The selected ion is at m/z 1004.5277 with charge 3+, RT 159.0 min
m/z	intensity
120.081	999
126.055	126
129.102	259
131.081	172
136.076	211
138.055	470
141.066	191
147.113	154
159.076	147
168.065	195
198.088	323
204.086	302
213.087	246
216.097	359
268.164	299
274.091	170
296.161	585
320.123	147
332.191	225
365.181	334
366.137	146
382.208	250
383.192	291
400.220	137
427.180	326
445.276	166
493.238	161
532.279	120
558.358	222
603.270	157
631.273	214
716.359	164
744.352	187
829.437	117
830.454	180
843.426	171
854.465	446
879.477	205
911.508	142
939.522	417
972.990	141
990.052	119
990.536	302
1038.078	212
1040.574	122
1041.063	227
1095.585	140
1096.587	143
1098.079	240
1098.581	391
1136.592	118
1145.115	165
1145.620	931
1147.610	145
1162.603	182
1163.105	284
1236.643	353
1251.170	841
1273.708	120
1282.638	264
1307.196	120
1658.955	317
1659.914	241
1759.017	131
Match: (pyro)-ELASQPDVDGFLVGGASLKPEFVDIINAK
Probability correct: 35%
Lower-ranked matches: n/a
Observed mass: 3010.561 Da
Fragment annotation:
Imm-F 120.081
y1-H2O 129.102
y1 147.113
int. GAS-H2O 198.088
int. GAS 216.097
a3 268.164
b3 296.161
int. DGF 320.123
y3 332.191
b4-H2O 365.181
b4 383.192
int. LASQ 400.220
int. PDVD 427.180
y4 445.276
b5-H2O 493.238
y5 558.358
int. PDVDGF 631.273
y17++ 879.477
y20++ 1038.078
y21++ 1095.585
y22++ 1145.115
y10 1145.620
y24++ 1251.170
y11 1273.708

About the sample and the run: The sample was obtained from Homo sapiens. Conditions of this sample: material: L-PRF conditioned medium; extract: conditioned medium, 3 kDa ultrafiltration. The sample was digested using trypsin. Acquisition: HCD on LTQ Orbitrap Elite.